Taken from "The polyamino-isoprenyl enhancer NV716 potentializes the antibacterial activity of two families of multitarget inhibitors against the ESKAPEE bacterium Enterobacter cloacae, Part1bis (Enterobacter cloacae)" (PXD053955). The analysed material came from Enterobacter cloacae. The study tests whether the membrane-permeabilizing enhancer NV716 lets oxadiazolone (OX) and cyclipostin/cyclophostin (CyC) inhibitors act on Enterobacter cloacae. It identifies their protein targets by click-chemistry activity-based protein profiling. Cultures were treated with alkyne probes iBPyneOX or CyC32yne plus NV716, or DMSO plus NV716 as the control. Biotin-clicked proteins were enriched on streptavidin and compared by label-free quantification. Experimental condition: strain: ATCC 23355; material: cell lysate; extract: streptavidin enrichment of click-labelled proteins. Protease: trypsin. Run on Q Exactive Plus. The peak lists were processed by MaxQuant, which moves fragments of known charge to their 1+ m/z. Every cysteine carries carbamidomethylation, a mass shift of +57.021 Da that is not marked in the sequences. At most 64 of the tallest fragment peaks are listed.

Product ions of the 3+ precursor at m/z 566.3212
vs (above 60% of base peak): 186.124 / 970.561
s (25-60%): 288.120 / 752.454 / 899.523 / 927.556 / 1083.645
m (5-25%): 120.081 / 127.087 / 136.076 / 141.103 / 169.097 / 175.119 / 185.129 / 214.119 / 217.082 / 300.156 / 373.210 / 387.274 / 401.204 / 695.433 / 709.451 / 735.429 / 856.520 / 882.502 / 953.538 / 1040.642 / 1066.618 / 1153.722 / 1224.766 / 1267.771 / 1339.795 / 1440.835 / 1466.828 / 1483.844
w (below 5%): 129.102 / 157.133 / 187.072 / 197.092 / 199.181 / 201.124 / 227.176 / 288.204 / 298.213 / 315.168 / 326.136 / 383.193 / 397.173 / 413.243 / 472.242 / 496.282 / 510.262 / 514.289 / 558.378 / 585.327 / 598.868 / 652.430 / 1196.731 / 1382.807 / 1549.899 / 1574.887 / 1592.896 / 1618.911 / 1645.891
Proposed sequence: NVTDALLAFGHK(carb)VLR (0.90)
PTMs: carbamylation on K12; Formula: C76H125N23O21; Theoretical neutral mass: 1695.9420 Da; Precursor error: -0.2 ppm; Explained intensity: 69%; Cleavages seen: 13 of 14; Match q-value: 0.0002; Source protein: HTH-type transcriptional regulator ArgP (argP, A0A0A6FRA2); Residues: 281-295; Taxon: Enterobacter cloacae; Measured neutral mass: 1695.942 Da; Order taken from the database: N1-V2
Matched peaks: {"immonium F": 120.08, "internal-AL-CO": 157.13, "y1+": 175.12, "internal-AL": 185.13, "a2+": 186.12, "internal-DA": 187.07, "b2-NH3+": 197.09, "internal-LL-CO": 199.18, "internal-VT": 201.12, "b2+": 214.12, "internal-TD": 217.08, "internal-LL": 227.18, "internal-TDA": 288.12, "y2+": 288.20, "internal-ALL": 298.21, "internal-DAL": 300.16, "b3+": 315.17, "y3+": 387.27, "internal-TDAL": 401.20, "internal-DALL": 413.24, "y4+": 558.38, "y10++": 598.87, "y5+": 695.43, "y6-NH3+": 735.43, "y6+": 752.45, "y7-NH3+": 882.50, "y7+": 899.52, "y8-NH3+": 953.54, "y8+": 970.56, "y9-NH3+": 1066.62, "y9+": 1083.65, "y10+": 1196.73, "y11+": 1267.77, "y12+": 1382.81, "y13-NH3+": 1466.83, "y13+": 1483.84}